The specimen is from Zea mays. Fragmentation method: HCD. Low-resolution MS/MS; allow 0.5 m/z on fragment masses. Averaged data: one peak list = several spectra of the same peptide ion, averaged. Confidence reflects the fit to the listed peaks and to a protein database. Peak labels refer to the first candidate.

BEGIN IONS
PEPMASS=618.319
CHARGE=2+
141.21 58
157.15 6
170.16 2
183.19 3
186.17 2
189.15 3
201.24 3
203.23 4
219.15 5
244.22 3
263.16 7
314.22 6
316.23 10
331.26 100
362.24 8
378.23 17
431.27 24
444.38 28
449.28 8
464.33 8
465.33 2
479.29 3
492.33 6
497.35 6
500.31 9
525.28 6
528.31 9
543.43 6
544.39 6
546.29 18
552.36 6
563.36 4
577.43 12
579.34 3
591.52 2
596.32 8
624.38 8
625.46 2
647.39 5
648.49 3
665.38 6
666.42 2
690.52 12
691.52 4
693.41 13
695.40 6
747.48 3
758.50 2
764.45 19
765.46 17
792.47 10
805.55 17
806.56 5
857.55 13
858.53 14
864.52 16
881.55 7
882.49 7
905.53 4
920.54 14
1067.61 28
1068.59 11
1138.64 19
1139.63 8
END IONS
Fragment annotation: y3 (331.26), y4 (444.38), y5 (543.43), y6 (690.52), y7 (805.55), y8 (920.54), y9 (1067.61), y10 (1138.64), b3 (316.23), b4 (431.27), b5 (546.29), b6 (693.41), b7 (792.47), b8 (905.53), y3-NH3 (314.22), b5-H2O (528.31), a2 (141.21), a6 (665.38), a7 (764.45), y6 M+1 (691.52), y7 M+1 (806.56), y9 M+1 (1068.59), y10 M+1 (1139.63)
Match: PAFDDFVLPSK [very high]
Monoisotopic mass: 1234.6234 Da
Backbone bonds with an ion: 8 of 10
Order not fixed by the main ion series: P9-K11